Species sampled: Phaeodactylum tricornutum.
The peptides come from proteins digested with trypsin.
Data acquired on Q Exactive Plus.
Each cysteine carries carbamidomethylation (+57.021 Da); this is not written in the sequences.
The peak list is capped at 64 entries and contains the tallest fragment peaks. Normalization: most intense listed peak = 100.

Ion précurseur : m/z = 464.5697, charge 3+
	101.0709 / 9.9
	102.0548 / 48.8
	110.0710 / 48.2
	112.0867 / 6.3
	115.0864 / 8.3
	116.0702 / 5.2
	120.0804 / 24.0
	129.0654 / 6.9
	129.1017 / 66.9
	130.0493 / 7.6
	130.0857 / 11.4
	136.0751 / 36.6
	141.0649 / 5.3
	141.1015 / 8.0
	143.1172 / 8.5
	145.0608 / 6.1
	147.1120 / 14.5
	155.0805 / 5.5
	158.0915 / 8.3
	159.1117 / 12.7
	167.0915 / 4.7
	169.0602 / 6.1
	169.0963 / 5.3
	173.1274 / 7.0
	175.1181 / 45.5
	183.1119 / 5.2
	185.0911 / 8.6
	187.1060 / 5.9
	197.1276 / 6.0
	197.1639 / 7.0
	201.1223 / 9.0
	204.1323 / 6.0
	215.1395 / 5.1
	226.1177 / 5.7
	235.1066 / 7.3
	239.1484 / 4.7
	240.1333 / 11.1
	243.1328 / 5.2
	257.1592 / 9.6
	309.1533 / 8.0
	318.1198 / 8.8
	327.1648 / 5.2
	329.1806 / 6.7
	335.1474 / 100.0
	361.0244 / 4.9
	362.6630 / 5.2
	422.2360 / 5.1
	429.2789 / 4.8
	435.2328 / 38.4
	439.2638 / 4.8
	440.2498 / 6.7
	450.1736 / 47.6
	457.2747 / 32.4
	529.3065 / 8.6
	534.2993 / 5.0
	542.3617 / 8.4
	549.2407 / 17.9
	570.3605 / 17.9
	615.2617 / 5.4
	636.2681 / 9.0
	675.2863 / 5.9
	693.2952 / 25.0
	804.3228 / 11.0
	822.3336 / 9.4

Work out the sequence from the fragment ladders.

The precursor has m/z 464.5697 and charge 3+, which gives a neutral mass of 1390.687 Da.

y-ion series, C-terminus onward, starting at 19.018 (water plus a proton):
y1 175.1181: +156.1003 = R
y2 335.1474: +160.0293 = C(+57.02)
y3 450.1736: +115.0262 = D
y4 549.2407: +99.0671 = V
y5 636.2681: +87.0274 = S
y6 693.2952: +57.0271 = G
y7 822.3336: +129.0384 = E
Final y -> MH+: 569.36 = a stretch that the mass alone does not identify

The b series goes from the N-terminus, and its starting value is a proton (1.007):
b2 257.1592: +256.1519 = a gap that fits K + Q (order open)
b4 457.2747: +200.1155 = a gap that fits L/I + S, or T + V (order open)
b5 570.3605: +113.0858 = L/I

These singly charged ions give only part of the sequence: <gap 256.1519><gap 200.1155>LEGSVDCR. Each L may be isoleucine.

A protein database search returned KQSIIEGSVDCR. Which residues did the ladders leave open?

256.1519 Da is KQ, whose residues add up to 256.154.
200.1155 Da is SI, whose residues add up to 200.116.
Whole peptide: calculated 1390.687 Da, measured 1390.687.

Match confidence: 99%
Peak labels:
175.1181  y1 +R
335.1474  y2 +C
450.1736  y3 +D
549.2407  y4 +V
636.2681  y5 +S
693.2952  y6 +G
822.3336  y7 +E
257.1592  b2 +KQ
457.2747  b4 +SI
570.3605  b5 +I
158.0915  y1-NH3
318.1198  y2-NH3
675.2863  y6-H2O
804.3228  y7-H2O
239.1484  b2-H2O
240.1333  b2-NH3
120.0804  b2-H2O(2+)
327.1648  b3-NH3
439.2638  b4-H2O
440.2498  b4-NH3
429.2789  a4
542.3617  a5
145.0608  int(GS)
159.1117  int(SV-CO)
169.0963  int(SV-H2O)
173.1274  int(SI-CO)
183.1119  int(SI-H2O)
187.1060  int(SV)
201.1223  int(SI)
215.1395  int(IE-CO)
243.1328  int(IE)
329.1806  int(QSI)
101.0709  imm. Q
102.0548  imm. E
112.0867  imm. R-NH3